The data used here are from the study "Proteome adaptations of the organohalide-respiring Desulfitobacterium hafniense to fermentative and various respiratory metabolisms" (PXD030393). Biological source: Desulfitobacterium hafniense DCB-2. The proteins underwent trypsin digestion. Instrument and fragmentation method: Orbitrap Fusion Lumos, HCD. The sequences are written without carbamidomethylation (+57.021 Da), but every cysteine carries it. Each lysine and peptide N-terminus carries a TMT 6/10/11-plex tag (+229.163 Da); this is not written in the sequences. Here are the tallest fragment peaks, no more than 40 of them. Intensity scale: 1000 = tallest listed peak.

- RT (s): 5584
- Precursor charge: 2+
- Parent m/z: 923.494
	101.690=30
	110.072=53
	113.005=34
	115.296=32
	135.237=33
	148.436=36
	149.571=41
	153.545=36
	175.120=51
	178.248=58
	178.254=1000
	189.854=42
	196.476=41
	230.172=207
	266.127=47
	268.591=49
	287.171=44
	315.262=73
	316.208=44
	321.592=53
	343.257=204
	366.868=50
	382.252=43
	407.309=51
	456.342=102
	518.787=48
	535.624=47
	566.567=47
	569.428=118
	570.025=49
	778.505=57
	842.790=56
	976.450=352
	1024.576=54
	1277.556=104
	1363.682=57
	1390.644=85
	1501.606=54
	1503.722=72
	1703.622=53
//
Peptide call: IILWDGYCGVHQR [probable]
Mods: only the fixed ones | Formula: C81[13C]4H129N22[15N]O21S | Monoisotopic mass: 1844.9559 Da | Protein match: Quinolinate synthase (nadA, B8FY93) | Neutral mass: 1844.973 Da | Residues whose order the peaks leave open: W4-D5, G6-Q12
Peak assignments:
* 976.450 = y8
* 230.172 = intact tag
* 343.257 = b1
* 569.428 = b3
* 1277.556 = y10
* 456.342 = b2
* 1390.644 = y11
* 315.262 = a1
* 1503.722 = y12
* 110.072 = Imm-H
* 175.120 = y1